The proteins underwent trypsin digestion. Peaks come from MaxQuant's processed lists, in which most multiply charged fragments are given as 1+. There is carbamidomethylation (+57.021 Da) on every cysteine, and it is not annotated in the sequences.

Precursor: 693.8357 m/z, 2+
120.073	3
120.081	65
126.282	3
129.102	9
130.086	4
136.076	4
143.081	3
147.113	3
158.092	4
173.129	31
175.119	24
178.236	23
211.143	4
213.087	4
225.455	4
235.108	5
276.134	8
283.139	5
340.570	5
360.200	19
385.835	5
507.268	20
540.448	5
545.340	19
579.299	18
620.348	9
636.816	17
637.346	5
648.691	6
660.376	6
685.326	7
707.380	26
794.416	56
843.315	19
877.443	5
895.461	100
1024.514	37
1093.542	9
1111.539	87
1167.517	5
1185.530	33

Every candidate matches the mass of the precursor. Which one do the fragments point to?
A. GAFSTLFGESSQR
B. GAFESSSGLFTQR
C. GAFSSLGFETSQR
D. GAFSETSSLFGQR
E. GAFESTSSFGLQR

D: GAFSETSSLFGQR. Ion matches (b and y): 4 for A, 4 for B, 4 for C, 10 for D and 7 for E.

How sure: 99%
Fragment assignments: 175.119 y1; 360.200 y3; 507.268 y4; 620.348 y5; 707.380 y6; 794.416 y7; 895.461 y8; 1024.514 y9; 1111.539 y10; 276.134 b3; 158.092 y1-NH3; 877.443 y8-H2O; 685.326 precursor-NH3^2; 235.108 internal-FS; 120.081 imm(F)